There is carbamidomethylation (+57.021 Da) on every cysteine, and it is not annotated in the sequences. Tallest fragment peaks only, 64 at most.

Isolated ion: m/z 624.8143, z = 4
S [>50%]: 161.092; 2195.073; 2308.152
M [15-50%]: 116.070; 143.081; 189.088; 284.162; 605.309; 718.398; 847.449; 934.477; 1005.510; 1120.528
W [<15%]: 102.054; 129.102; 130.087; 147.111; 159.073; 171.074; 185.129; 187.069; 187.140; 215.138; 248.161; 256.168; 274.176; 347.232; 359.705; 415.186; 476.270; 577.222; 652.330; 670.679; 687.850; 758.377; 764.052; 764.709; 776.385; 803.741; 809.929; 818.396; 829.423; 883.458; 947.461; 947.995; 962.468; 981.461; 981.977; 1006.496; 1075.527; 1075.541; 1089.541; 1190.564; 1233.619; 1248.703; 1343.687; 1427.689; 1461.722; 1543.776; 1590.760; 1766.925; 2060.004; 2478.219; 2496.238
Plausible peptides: {"STLGEDQFKEKLDASEIEEVTK": "almost certain"}
Modified residues: none
Chemical formula: C107H174N26O42
Calculated mass: 2495.2279 Da
Error: +0.1 ppm
Explained intensity: 76%
Bond coverage: 17 of 21
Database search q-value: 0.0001
Measured neutral mass: 2495.228 Da
Order taken from the database: G4-Q7, E10-K11
Assignments: {"E immonium": 102.054, "y2-NH3²⁺": 116.070, "y1-H2O": 129.102, "y1-NH3": 130.087, "y1": 147.111, "a2": 161.092, "b2-H2O": 171.074, "b2": 189.088, "internal-TL": 215.138, "y2": 248.161, "a3": 274.176, "b3-H2O": 284.162, "y3": 347.232, "y6²⁺": 359.705, "y4": 476.270, "y5": 605.309, "y6": 718.398, "y21³⁺": 803.741, "y14²⁺": 809.929, "y7-H2O": 829.423, "y7": 847.449, "y15²⁺": 883.458, "y8": 934.477, "y9": 1005.510, "b9": 1006.496, "b19²⁺": 1075.527, "y19-NH3²⁺": 1089.541, "y10": 1120.528, "y11": 1233.619, "y12-H2O": 1343.687, "y19": 2195.073, "y20": 2308.152, "parent": 2496.238}

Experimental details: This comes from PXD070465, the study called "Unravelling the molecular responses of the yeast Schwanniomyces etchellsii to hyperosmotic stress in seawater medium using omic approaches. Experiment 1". The digestion used trypsin. The mass spectrometer was TripleTOF 6600+.